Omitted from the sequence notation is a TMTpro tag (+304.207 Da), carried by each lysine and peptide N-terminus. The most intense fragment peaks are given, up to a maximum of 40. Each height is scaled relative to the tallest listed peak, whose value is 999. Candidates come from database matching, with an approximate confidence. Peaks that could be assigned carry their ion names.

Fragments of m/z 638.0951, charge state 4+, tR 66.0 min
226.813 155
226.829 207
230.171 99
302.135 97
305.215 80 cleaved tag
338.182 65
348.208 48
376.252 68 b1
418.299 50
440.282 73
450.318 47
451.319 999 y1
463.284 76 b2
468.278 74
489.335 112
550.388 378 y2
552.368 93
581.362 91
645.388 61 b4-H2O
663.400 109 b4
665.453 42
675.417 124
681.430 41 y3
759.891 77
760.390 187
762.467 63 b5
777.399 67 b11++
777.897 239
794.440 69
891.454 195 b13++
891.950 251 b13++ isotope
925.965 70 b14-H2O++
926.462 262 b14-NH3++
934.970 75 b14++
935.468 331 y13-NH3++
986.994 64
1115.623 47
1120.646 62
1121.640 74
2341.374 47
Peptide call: ASLSVYNNREDIDSMVK, 0.99
Modified residues: only the fixed ones
Molecular formula: C97[13C]14H183N25[15N]4O36S
Intensity explained: 58%
Backbone bonds with an ion: 9 of 16
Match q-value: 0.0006
From protein: Cysteine desulfurase (csdB, Q6MRA3)
Protein positions: 383-399
Order not shown by the fragments: L3-S4, Y6-D11, I12-D13

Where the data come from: Material from Bdellovibrio bacteriovorus HD100 was analysed. Conditions of this sample: strain: HD100 and K-12 MG1655; material: cell pellet; genotype: wild type; medium: Ca/HEPES buffer. The proteins had been digested by trypsin. Measurements were performed with Orbitrap Fusion Lumos as the instrument.